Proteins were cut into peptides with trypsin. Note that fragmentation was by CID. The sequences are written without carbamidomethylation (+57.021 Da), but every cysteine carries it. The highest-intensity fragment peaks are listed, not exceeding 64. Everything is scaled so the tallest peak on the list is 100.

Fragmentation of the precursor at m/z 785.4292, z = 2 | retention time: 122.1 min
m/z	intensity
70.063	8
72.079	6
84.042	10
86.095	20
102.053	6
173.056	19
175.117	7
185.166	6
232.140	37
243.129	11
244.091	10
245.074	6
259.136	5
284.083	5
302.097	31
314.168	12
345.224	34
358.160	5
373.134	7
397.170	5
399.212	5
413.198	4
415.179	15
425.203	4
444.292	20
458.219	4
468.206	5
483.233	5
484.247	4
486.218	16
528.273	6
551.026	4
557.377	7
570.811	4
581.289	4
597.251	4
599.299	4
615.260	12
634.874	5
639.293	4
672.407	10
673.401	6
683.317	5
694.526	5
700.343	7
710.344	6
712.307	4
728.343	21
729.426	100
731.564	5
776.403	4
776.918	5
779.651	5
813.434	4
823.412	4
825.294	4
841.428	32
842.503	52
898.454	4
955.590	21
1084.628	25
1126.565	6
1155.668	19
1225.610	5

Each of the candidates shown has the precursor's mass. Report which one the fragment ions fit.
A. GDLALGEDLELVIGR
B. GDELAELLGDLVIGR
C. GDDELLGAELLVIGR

Selected: B, GDELAELLGDLVIGR.

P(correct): 99%
Peak labels:
729.426	y7
842.503	y8
232.140	y2
345.224	y3
841.428	b8
302.097	b3
1084.628	y10
955.590	y9
728.343	b7
444.292	y4
86.095	Imm-L/I
1155.668	y11
173.056	b2
486.218	b5
415.179	b4
615.260	b6
314.168	internal-ELA
672.407	y6
175.117	y1
557.377	y5
245.074	internal-DE
710.344	b7-H2O
102.053	Imm-E
72.079	Imm-V
1126.565	b11
468.206	b5-H2O
1225.610	b12
397.170	b4-H2O
776.918	prec-NH3^2
284.083	b3-H2O
634.874	y12^2
358.160	internal-DEL
823.412	b8-H2O
597.251	b6-H2O
813.434	a8
898.454	b9